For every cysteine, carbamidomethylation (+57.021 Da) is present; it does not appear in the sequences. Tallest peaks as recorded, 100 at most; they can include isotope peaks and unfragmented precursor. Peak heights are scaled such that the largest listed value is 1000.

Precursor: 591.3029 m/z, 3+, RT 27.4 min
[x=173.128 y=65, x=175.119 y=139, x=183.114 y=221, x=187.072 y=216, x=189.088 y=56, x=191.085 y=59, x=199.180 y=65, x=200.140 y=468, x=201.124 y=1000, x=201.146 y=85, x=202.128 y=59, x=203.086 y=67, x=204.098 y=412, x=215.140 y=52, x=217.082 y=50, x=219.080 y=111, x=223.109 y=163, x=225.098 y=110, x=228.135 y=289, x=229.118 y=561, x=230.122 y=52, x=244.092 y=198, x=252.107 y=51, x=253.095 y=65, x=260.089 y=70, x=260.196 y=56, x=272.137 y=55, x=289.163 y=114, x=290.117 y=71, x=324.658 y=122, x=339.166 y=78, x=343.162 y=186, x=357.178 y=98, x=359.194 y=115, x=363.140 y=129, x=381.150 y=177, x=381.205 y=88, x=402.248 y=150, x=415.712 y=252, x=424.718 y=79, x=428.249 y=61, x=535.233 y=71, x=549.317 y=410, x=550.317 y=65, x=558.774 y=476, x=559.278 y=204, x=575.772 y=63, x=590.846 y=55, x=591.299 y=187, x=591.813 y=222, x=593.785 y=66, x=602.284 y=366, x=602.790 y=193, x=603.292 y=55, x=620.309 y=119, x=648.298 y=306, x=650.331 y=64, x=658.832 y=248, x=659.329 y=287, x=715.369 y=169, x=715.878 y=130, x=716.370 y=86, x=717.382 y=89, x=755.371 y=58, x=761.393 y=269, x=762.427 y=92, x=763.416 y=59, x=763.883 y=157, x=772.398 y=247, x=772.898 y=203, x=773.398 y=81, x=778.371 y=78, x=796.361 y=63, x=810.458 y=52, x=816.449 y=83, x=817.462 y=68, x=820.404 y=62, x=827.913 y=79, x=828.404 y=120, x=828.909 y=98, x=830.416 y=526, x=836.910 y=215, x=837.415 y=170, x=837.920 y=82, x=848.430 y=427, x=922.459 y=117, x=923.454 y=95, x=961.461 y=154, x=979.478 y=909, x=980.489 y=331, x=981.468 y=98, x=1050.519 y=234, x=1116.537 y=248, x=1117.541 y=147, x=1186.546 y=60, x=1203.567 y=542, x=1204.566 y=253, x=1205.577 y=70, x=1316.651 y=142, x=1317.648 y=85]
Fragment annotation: [(201.124, "a2"), (979.478, "y8"), (229.118, "b2"), (1203.567, "y10"), (558.774, "y9++"), (200.140, "internal NI-CO"), (549.317, "y4"), (602.284, "y10++"), (980.489, "y8 M+1"), (228.135, "internal NI"), (659.329, "y11++ M+1"), (1204.566, "y10 M+1"), (1116.537, "y9"), (658.832, "y11++"), (772.398, "y13++"), (836.910, "y14++"), (559.278, "y9++ M+1"), (772.898, "y13++ M+1"), (244.092, "internal EN"), (602.790, "y10++ M+1"), (591.299, "precursor+++"), (343.162, "b3"), (837.415, "y14++ M+1"), (715.369, "y12++"), (763.883, "y13-NH3++"), (402.248, "y3"), (1117.541, "y9 M+1"), (1316.651, "y11"), (175.119, "y1"), (828.404, "y14-NH3++"), (922.459, "y7"), (289.163, "y2"), (225.098, "internal SH"), (828.909, "y14-NH3++ M+1"), (357.178, "internal ENI"), (762.427, "y6"), (1317.648, "y11 M+1"), (837.920, "y14++ M+2"), (773.398, "y13++ M+2"), (827.913, "y14-H2O++"), (339.166, "internal ENI-H2O"), (1205.577, "y10 M+2"), (593.785, "y10-NH3++"), (550.317, "y4 M+1"), (428.249, "internal NIIS"), (1186.546, "y10-NH3"), (202.128, "a2 M+1"), (603.292, "y10++ M+2"), (272.137, "y2-NH3"), (230.122, "b2 M+1")]
Potential peptides:
1. VENIISHGCNVFINR (0.99)
Mods: only the fixed ones; Precursor error: +1.9 ppm; Share of listed intensity explained: 63%; Bond coverage: 13 of 14; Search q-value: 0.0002; Order not fixed by the main ion series: N10-V11

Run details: Biotin labelling (50 µM); streptavidin bead enrichment; SP3 tryptic digestion; nanoLC on HSS-T3 C18 with a 40-min gradient; Orbitrap Exploris 480 positive-mode DDA Top10; label-free quantification in MaxQuant; three technical replicates. Experimental condition: organism: Plasmodium falciparum; strain: NF54; extract: streptavidin pull-down of biotinylated proteins; method: nanoLC-MS/MS Orbitrap Exploris 480 DDA positive mode. The digest was prepared with trypsin. Peptides were fragmented with HCD.